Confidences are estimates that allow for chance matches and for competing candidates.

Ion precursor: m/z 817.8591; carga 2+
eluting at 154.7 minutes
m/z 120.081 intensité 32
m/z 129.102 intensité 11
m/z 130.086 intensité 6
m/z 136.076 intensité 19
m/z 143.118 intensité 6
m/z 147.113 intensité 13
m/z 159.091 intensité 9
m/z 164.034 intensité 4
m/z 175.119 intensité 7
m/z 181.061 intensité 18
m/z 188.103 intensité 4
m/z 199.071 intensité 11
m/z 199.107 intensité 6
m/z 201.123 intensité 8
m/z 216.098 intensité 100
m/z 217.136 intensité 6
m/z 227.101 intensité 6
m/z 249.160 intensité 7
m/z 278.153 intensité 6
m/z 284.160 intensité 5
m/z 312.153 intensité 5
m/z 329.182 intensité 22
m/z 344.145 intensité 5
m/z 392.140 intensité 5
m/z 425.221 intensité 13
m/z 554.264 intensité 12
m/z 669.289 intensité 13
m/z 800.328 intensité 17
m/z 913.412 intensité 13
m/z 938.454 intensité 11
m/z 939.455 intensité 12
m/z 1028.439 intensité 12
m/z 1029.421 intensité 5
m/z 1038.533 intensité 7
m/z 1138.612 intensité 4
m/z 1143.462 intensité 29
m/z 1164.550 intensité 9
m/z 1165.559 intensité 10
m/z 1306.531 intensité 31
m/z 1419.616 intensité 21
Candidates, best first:
- SQLYDDLMDEFMK, 0.99
Mods: none; Chemical formula: C71H107N15O25S2; Error: +2.0 ppm; Share of listed intensity explained: 73%; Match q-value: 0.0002; Species: Mus musculus; Order not shown by the fragments: S1-Q2
Matched peaks: 120.081: imm. F, 129.102: y1-H2O, 130.086: y1-NH3, 136.076: imm. Y, 147.113: y1, 188.103: a2, 199.071: b2-NH3, 216.098: b2, 278.153: y2, 312.153: b3-NH3, 329.182: b3, 344.145: internal DDL, 425.221: y3, 554.264: y4, 669.289: y5, 800.328: y6, 913.412: y7, 1028.439: y8, 1143.462: y9, 1306.531: y10, 1419.616: y11

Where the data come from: The sample was obtained from Mus musculus. Sample conditions: genotype: wild type. Digestion of the proteins employed trypsin. Acquired on Q Exactive Plus with HCD.